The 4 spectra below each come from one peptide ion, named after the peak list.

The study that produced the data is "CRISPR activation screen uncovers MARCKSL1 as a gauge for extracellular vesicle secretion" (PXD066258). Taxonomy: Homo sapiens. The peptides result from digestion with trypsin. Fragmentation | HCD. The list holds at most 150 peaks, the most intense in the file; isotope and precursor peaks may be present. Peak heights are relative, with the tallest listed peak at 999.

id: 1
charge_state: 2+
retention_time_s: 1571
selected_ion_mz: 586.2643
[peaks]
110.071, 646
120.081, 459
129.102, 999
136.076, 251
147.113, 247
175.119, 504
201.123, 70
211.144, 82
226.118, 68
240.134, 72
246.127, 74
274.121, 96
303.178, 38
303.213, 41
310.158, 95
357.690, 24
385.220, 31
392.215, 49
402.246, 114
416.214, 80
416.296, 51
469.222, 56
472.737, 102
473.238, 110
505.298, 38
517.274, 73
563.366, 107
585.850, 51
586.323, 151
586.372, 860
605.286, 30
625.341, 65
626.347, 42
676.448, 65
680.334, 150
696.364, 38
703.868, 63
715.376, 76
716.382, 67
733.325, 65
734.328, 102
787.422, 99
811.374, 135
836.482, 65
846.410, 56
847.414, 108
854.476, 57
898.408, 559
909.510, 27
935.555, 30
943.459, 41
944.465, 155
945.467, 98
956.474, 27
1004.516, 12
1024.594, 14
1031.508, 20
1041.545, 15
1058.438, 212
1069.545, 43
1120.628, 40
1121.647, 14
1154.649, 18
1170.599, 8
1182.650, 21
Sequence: IC[+57.0215]SMYDNLR
Confidence: almost certain, 99%
Chemical formula: C48H78N14O16S2
Monoisotopic mass: 1170.5162 Da
Share of listed intensity explained: 27%
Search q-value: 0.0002
Ion assignments: y1 175.119, y3 402.246, y4 517.274, y5 680.334, y6 811.374, y7 898.408, y8 1058.438, b2 274.121, y3-NH3 385.220, a2 246.127, imm(Y) 136.076

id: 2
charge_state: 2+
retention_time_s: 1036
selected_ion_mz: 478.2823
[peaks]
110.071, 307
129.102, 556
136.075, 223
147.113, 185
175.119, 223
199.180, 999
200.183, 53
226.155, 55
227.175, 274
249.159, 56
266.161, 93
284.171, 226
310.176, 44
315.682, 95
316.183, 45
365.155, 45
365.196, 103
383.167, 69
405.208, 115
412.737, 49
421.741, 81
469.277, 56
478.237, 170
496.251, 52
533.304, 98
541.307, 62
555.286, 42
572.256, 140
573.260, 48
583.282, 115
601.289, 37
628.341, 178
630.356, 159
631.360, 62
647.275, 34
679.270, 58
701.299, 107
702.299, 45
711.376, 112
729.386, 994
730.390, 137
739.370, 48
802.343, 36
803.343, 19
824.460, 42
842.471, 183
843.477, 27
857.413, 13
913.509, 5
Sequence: LLTSSAVHK
Confidence: almost certain, 99%
Chemical formula: C42H74N12O13
Monoisotopic mass: 954.5498 Da
Share of listed intensity explained: 68%
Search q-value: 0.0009
Ion assignments: y1 147.113, y2 284.171, y5 541.307, y6 628.341, y7 729.386, y7 2+ 365.196, y8 842.471, y8 2+ 421.741, b2 227.175, y1-H2O 129.102, y2-H2O 266.161, y7-H2O 711.376, y8-H2O 824.460, y8-H2O 2+ 412.737, a2 199.180, p-H2O 2+ 469.277, imm(H) 110.071, a2 13C 200.183, y7 13C 730.390, y8 13C 843.477

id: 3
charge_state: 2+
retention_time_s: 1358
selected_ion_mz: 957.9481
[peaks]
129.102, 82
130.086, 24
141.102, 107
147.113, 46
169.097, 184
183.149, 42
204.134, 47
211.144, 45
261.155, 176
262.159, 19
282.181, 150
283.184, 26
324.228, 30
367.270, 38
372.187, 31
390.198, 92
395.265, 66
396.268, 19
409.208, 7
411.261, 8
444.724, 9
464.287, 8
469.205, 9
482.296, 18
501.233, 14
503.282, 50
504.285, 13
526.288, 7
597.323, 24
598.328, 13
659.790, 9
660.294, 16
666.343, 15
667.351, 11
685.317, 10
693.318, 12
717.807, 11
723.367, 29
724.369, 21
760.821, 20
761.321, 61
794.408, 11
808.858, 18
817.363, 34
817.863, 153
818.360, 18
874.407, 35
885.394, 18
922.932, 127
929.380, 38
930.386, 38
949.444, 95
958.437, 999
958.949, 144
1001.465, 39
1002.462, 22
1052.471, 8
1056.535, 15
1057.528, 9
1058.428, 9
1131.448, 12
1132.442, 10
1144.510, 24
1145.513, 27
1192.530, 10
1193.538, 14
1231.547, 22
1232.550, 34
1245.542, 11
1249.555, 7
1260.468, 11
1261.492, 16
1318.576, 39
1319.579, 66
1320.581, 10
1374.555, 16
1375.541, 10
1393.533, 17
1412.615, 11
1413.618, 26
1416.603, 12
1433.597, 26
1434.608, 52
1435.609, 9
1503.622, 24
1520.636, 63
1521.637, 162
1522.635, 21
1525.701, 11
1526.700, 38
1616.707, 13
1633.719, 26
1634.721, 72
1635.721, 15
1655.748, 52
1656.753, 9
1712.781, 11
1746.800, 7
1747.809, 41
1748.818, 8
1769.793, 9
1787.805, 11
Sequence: QKDDPVANM[+15.9949]EPVQGENK
Confidence: highly likely, 90%
Chemical formula: C78H127N23O31S
Monoisotopic mass: 1913.8789 Da
Share of listed intensity explained: 12%
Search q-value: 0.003
Ion assignments: y1 147.113, y2 261.155, y3 390.198, y11 1232.550, b3 372.187, b14 1525.701, y1-H2O 129.102, y1-NH3 130.086, y16-NH3 1769.793, b4-H2O 469.205, y2 13C 262.159

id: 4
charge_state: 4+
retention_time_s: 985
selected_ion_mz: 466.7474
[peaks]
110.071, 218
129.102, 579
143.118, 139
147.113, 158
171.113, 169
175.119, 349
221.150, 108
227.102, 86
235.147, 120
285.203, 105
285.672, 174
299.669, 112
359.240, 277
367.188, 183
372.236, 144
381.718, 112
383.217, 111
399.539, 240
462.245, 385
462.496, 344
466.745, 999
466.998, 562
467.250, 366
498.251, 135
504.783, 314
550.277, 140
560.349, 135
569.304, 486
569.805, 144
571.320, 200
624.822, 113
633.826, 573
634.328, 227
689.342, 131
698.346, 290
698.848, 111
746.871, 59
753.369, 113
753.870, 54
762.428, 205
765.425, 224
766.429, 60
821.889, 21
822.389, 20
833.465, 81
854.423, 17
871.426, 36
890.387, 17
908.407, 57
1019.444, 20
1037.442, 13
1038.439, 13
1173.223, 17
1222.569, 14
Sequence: RKSPEEESRPPPDLAR
Confidence: almost certain, 99%
Chemical formula: C78H130N26O27
Monoisotopic mass: 1862.9599 Da
Share of listed intensity explained: 77%
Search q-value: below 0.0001
Ion assignments: y1 175.119, y3 359.240, y5 571.320, y7 765.425, y7 2+ 383.217, y9 2+ 504.783, y10 2+ 569.304, y11 2+ 633.826, y12 2+ 698.346, y13 2+ 746.871, y13 3+ 498.251, b2 285.203, b3 372.236, b4 2+ 235.147, b5 2+ 299.669, b9 2+ 550.277, b9 3+ 367.188, b10 3+ 399.539, b13 2+ 753.369, y11-H2O 2+ 624.822, y12-H2O 2+ 689.342, p-H2O 4+ 462.245, p-NH3 4+ 462.496, p 4+ 466.745, PE internal 227.102, p 4+ 13C 466.998, p 4+ 13C2 467.250, y10 2+ 13C 569.805, y11 2+ 13C 634.328, y12 2+ 13C 698.848, b13 2+ 13C 753.870, y7 13C 766.429